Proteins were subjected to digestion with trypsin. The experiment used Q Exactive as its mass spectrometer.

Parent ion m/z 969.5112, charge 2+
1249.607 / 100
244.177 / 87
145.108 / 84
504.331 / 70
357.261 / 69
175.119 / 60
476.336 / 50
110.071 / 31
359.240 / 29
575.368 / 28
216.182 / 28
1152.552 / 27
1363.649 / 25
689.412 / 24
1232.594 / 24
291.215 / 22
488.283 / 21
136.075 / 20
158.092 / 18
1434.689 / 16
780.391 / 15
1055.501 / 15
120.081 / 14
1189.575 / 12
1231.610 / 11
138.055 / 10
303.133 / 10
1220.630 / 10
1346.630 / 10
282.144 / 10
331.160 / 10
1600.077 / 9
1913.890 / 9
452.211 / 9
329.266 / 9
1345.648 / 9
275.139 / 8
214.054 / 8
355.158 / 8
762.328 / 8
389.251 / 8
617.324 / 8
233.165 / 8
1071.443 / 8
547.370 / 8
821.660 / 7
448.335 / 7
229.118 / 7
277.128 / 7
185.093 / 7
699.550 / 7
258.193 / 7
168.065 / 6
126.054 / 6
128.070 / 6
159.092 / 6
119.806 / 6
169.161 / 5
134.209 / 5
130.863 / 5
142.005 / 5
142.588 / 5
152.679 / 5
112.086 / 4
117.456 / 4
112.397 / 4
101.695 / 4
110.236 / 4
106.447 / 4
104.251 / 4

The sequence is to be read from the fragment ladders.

With m/z 969.5112 and charge 2+, the precursor has a neutral mass of 1937.008 Da.

We read the y series from the C-terminus, starting from water plus a proton (19.018):
y1 175.119: +156.101 = R
y3 359.240: +184.121 = a gap consistent with A + L/I
y4 488.283: +129.043 = E
y5 617.324: +129.041 = E
y6 780.391: +163.067 = Y
y 1055.501: +275.110 = a gap consistent with F + Q, or M(+15.99) + Q
y 1152.552: +97.051 = P
y 1249.607: +97.055 = P
y 1363.649: +114.042 = N
y 1434.689: +71.040 = A
The gap from the last y ion to the whole peptide (MH+) is 503.33, which corresponds to a gap consistent with K(+144.10) + S, after taking off the terminal +144.10

b ions read from the N-terminal end; the starting point is a proton (1.007):
b1 244.177: +243.170 = V with the terminal +144.10
b2 357.261: +113.084 = L/I
b3 504.331: +147.070 = F
b4 575.368: +71.037 = A
b5 689.412: +114.044 = N

The steps fix (itraq4)-VLFANPP[275.110 Da]YEE[184.121 Da]R, where a mass stands for residues that they leave open. L stands for leucine or isoleucine, which have the same mass.

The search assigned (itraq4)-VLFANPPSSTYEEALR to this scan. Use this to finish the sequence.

SST accounts for the 275.110 gap (calc. 275.112).
AL accounts for the 184.121 gap (calc. 184.121).
Calculated mass 1937.002 Da; observed 1937.008 Da.

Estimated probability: 99%
Ions assigned: y1 +R (175.12); y3 +AL (359.24); y4 +E (488.28); y5 +E (617.32); y6 +Y (780.39); y9 +SST (1055.50); y10 +P (1152.55); y11 +P (1249.61); y12 +N (1363.65); y13 +A (1434.69); b1 +(itraq4)-V (244.18); b2 +L (357.26); b3 +F (504.33); b4 +A (575.37); b5 +N (689.41); y1-NH3 (158.09); y12-H2O (1345.65); y12-NH3 (1346.63); a1 (216.18); a2 (329.27); a3 (476.34); a4 (547.37); internal-PS (185.09); internal-PPS (282.14); imm(R-NH3) (112.09); imm(F) (120.08); imm(Y) (136.08); cleaved tag (145.11)